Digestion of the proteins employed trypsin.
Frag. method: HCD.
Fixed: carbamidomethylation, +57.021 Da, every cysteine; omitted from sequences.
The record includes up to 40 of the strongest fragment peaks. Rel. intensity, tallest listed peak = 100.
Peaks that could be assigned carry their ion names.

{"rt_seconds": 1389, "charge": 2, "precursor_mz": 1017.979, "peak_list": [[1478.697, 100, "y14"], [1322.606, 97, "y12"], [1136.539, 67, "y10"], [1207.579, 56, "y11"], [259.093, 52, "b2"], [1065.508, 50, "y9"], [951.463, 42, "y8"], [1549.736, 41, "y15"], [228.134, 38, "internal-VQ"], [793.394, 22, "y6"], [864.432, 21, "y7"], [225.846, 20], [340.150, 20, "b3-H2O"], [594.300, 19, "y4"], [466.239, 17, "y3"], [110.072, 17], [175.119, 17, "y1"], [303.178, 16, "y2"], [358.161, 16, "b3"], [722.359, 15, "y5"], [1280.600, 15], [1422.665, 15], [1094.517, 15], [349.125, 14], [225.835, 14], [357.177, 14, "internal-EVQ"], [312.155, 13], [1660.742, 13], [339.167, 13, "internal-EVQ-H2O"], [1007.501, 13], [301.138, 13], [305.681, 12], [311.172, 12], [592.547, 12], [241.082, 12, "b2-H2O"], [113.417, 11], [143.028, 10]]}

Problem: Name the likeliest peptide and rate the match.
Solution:
#1 EEVQAGVDAANSAAQQYQR (prob. 99%)

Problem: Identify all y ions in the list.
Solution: y1, y2, y3, y4, y5, y6, y7, y8, y9, y10, y11, y12, y14 and y15.

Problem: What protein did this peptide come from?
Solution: Ras GTPase-activating-like protein IQGAP1 (Iqgap1, Q9JKF1), residues 369 to 387 (not unique: other genes encoding it, 1).

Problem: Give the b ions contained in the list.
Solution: b2 and b3.